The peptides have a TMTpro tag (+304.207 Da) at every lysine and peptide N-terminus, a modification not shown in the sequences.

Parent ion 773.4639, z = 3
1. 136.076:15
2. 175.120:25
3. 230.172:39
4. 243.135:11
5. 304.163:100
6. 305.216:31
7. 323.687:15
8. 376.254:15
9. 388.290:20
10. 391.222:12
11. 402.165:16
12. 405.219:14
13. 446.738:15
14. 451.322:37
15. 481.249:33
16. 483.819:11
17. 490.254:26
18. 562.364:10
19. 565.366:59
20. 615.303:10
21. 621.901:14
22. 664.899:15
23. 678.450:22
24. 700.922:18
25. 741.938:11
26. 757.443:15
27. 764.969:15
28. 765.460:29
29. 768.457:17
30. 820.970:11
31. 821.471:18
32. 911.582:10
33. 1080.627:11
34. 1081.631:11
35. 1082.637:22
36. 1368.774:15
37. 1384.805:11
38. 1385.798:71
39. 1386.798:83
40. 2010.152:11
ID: AKGTVGFENQINK (90%)
Calculated mass: 2317.3576 Da | Precursor error: +5.3 ppm | Share of listed intensity explained: 22% | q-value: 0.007 | From protein: Glutamate decarboxylase 1 (Gad1, P48318) | Residues: 469-481 | Species: Mus musculus | Order taken from the database: K2-T4, V5-Q10
Peaks accounted for:
565.37	y2+
451.32	y1+
305.22	cleaved tag
678.45	y3+
821.47	b10++ iso1
376.25	b1+
483.82	b4++
820.97	b10++

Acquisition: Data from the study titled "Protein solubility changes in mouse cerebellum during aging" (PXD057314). The sample was obtained from Mus musculus. Sample details: run type: fraction series; material: cerebellum; fraction: 20. Protein cleavage by trypsin. The mass spectrometer used was Orbitrap Exploris 480, with HCD as the fragmentation method.